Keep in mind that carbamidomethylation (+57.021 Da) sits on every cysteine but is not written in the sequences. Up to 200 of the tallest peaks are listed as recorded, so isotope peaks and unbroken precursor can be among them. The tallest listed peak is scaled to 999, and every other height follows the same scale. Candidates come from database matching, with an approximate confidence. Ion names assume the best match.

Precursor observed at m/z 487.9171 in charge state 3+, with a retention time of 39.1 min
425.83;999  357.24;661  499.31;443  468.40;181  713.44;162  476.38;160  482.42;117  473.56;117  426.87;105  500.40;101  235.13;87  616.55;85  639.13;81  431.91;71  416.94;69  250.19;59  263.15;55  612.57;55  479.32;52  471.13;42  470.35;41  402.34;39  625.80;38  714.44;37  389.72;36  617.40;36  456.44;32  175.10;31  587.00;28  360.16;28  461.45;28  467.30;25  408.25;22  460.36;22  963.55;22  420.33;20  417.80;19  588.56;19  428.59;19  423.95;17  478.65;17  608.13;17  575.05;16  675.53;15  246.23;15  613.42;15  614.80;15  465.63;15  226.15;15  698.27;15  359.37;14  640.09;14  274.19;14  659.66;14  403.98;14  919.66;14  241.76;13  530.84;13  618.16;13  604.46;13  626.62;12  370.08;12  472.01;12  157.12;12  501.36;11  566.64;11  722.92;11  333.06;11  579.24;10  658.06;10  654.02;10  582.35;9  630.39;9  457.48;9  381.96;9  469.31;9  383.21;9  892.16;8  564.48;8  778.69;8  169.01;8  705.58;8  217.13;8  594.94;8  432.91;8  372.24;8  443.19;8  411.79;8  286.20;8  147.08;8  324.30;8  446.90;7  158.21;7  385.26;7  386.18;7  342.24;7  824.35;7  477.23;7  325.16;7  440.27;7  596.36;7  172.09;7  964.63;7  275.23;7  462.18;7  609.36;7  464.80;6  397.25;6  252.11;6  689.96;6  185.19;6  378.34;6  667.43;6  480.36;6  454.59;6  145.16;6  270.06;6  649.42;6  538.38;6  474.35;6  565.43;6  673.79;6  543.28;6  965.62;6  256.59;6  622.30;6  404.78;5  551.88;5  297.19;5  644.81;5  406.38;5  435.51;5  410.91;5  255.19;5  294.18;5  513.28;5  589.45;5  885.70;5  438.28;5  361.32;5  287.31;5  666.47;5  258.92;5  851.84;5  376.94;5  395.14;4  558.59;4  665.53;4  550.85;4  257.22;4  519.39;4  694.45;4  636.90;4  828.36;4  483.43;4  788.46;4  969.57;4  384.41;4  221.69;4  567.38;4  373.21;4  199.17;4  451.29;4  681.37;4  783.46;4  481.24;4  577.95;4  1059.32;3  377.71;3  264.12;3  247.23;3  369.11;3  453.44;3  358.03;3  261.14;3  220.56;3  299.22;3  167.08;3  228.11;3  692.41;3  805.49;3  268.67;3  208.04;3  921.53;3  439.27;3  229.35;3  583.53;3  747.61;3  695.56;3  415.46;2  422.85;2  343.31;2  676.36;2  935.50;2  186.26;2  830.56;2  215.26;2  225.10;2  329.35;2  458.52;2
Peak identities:
| m/z | ion |
|---|---|
| 175.10 | y1 +R |
| 402.34 | y3 +QV |
| 499.31 | y4 +P |
| 250.19 | y4^2+ |
| 612.57 | y5 +I |
| 431.91 | y7^2+ +PD[Cation:Ca] |
| 639.13 | y11^2+ |
| 425.83 | b8^2+ |
| 963.55 | b9 +I |
| 416.94 | b8-H2O^2+ |
| 473.56 | b9-H2O^2+ |
| 500.40 | y4 13C |
| 613.42 | y5 13C |
| 964.63 | b9 13C |
Candidate sequences:
* GQTTIVPDIPQVR + a calcium ion in place of two protons (+37.947 Da) (site open) - 90%
Organism: Trypanosoma brucei; Observed mass: 1460.729 Da

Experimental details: Organism(s): Trypanosoma brucei brucei TREU927. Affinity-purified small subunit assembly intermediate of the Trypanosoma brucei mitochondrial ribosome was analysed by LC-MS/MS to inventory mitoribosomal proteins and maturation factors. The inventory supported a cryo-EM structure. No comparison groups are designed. Recorded for this sample: strain: TREU927; material: affinity-purified mitoribosomal small subunit assembly intermediate. Proteins were proteolysed with trypsin. Acquired on LTQ Orbitrap Elite. Fragment tolerance: 0.5 m/z.